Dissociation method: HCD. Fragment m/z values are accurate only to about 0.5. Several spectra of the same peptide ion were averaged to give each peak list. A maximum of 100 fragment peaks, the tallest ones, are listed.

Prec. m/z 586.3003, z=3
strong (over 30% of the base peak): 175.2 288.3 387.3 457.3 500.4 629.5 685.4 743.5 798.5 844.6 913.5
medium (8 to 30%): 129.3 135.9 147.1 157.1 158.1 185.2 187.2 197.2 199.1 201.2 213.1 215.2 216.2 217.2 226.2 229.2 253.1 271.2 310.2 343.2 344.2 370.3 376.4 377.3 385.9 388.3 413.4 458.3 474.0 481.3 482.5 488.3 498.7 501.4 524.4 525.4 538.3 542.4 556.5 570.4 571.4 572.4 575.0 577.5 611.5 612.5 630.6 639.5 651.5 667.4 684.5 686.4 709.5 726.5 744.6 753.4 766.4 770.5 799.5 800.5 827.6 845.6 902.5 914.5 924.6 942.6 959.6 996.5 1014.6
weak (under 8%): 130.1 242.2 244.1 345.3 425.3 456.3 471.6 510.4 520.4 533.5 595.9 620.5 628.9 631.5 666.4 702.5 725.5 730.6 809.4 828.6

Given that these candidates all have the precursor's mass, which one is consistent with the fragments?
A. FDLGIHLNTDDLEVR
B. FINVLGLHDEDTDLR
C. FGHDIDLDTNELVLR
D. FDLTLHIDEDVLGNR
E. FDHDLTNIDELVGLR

C, sequence FGHDIDLDTNELVLR. Matched b and y ions stand at 4 for A, 6 for B, 16 for C, 3 for D and 7 for E.

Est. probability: 99%
Annotation:
175.2	y1
288.3	y2
387.3	y3
500.4	y4
629.5	y5
743.5	y6
844.6	y7
959.6	y8
229.2	b4(2+)
570.4	b5
685.4	b6
798.5	b7
913.5	b8
1014.6	b9
370.3	y3-17
611.5	y5-18
725.5	y6-18
187.2	b2-18
667.4	b6-18
996.5	b9-18
620.5	b11-18(2+)
542.4	a5
457.3	b8(2+) or b4
726.5	y6-17 or b13-18(2+)
388.3	y3 M+1
501.4	y4 M+1
571.4	b5 M+1
612.5	y5-18 M+1
630.6	y5 M+1
686.4	b6 M+1
744.6	y6 M+1
799.5	b7 M+1
845.6	y7 M+1
914.5	b8 M+1